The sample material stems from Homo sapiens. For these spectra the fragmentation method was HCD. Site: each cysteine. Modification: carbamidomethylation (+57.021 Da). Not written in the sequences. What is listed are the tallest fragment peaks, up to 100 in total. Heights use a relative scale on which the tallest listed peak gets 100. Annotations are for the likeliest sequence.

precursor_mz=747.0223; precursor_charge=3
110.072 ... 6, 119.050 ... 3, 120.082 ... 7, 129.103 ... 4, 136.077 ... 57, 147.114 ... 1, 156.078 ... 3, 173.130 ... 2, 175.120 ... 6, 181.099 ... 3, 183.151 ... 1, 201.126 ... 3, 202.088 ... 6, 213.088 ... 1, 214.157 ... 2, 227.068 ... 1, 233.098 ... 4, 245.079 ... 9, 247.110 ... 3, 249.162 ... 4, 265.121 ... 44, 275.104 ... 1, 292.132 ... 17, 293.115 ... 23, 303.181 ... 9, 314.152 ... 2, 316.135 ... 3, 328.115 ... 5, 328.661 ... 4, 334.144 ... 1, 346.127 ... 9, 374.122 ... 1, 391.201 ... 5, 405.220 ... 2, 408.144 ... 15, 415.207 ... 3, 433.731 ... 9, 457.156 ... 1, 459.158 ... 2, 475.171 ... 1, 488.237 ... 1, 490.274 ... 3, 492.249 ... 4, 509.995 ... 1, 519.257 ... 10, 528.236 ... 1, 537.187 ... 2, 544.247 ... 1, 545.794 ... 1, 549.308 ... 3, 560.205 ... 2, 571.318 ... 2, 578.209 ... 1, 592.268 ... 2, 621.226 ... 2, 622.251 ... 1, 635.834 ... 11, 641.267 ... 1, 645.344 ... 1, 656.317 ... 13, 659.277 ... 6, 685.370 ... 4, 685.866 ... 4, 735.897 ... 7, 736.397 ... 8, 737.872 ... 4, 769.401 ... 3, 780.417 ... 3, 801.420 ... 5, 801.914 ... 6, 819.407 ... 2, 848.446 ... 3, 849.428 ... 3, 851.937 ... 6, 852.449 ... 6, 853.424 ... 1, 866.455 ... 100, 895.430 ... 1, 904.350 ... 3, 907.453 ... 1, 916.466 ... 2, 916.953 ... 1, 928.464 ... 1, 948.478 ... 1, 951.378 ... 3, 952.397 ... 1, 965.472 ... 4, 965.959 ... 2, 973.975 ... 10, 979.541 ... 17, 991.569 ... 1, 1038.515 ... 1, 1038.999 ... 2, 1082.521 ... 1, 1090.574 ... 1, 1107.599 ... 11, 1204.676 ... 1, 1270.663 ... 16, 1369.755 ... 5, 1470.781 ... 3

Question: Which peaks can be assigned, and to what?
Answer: 175.120: y1 +R; 303.181: y2 +Q; 519.257: y4 +SE; 656.317: y5 +H; 328.661: y5^2; 769.401: y6 +I; 866.455: y7 +P; 433.731: y7^2; 979.541: y8 +I; 490.274: y8^2; 1107.599: y9 +Q; 1270.663: y10 +Y; 635.834: y10^2; 685.370: y11^2 +V; 1470.781: y12 +T; 735.897: y12^2; 801.420: y13^2 +M; 851.937: y14^2 +T; 916.466: y15^2 +E; 973.975: y16^2 +D; 293.115: b2 +YE; 408.144: b3 +D; 537.187: b4 +E; 848.446: y7-H2O; 849.428: y7-NH3; 1090.574: y9-NH3; 545.794: y9-NH3^2; 907.453: y15-H2O^2; 275.104: b2-H2O; 951.378: b8-H2O; 265.121: a2; 173.130: internal-TV-CO; 201.126: internal-TV; 227.068: internal-ED-H2O; 233.098: internal-TM; 245.079: internal-ED; 292.132: internal-YQ; 316.135: internal-TMT-H2O; 328.115: internal-DET-H2O; 334.144: internal-TMT; 346.127: internal-DET; 374.122: internal-EDE; 391.201: internal-VYQ; 405.220: internal-YQI; 475.171: internal-EDET; 492.249: internal-TVYQ; 110.072: imm(H); 136.077: imm(Y); 685.866: y11^2 M+1; 736.397: y12^2 M+1; 801.914: y13^2 M+1

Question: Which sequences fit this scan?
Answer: YEDETMTVYQIPIHSEQR, near certain

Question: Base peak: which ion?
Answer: The ion y7 accounts for m/z 866.455: the last 7 residues (PIHSEQR), charge 1+.

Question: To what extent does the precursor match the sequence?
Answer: The calculated value is m/z 747.0160, and the resulting error is +8.4 ppm.

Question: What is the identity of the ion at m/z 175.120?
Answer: The annotation at m/z 175.120 is y1, which stands for the last residue (R), charge 1+.